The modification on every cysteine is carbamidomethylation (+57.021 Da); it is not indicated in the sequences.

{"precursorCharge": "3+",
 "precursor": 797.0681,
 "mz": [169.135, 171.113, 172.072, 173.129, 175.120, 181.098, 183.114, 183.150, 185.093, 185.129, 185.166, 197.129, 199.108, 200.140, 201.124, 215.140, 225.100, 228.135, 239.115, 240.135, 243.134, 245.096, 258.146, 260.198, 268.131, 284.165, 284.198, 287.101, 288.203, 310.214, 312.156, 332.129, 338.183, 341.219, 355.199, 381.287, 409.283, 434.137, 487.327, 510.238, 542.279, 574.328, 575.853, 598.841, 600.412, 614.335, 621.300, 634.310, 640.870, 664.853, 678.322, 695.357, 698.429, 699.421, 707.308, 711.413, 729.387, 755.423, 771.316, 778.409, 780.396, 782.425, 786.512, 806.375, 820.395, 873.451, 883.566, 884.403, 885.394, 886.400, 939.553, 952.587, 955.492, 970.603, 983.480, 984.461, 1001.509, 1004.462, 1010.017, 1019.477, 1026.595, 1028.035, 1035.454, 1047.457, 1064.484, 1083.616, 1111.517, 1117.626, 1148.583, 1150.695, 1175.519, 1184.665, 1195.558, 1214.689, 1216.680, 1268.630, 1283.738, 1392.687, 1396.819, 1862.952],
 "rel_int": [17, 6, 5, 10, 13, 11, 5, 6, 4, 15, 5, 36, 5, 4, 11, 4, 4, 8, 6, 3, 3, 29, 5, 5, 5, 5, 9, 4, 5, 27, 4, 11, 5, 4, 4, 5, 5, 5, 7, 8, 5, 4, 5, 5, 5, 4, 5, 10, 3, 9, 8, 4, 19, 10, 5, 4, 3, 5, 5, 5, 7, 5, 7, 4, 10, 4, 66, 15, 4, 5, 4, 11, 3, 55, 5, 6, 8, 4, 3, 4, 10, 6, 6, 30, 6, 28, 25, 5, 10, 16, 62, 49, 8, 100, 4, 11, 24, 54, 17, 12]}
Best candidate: GNDM(+15.99)ISHLYQPM(+15.99)SPSVLNLIK
Confidence: secure
Calculated mass: 2388.1818 Da; Error: +0.3 ppm; Explained intensity: 41%; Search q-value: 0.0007; Neutral mass: 2388.182 Da; Residues whose order the peaks leave open: G1-N2, I5-H7, S15-V16, N18-L19, I20-K21
Peak assignments:
- y11, 1214.69
- y8, 883.57
- b10, 1175.52
- y9, 970.60
- b9, 1047.46
- b10-CH4SO, 1111.52
- y11-CH4SO, 1150.70
- b8, 884.40
- PM(+15.99)S internal, 332.13
- y9-H2O, 952.59
- b8-CH4SO, 820.40
- y7, 786.51
- y4, 487.33
- b16-H2O++, 886.40
- y2, 260.20
- y5, 600.41
- HLYQ internal, 542.28
- PSV internal, 284.17
- b2, 172.07
- b4, 434.14
- y11-H2O++, 598.84
- b7, 771.32
- ISH internal, 338.18
- y10, 1117.63
- b3, 287.10
- LNL internal, 341.22

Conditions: Taxon: Enterobacter cloacae. Sample conditions: strain: ATCC 23355; material: cell lysate; extract: streptavidin enrichment of click-labelled proteins. Enzymatic digestion was performed using trypsin. The spectra were recorded on Q Exactive Plus. Peaks come from MaxQuant's processed lists, in which most multiply charged fragments are given as 1+.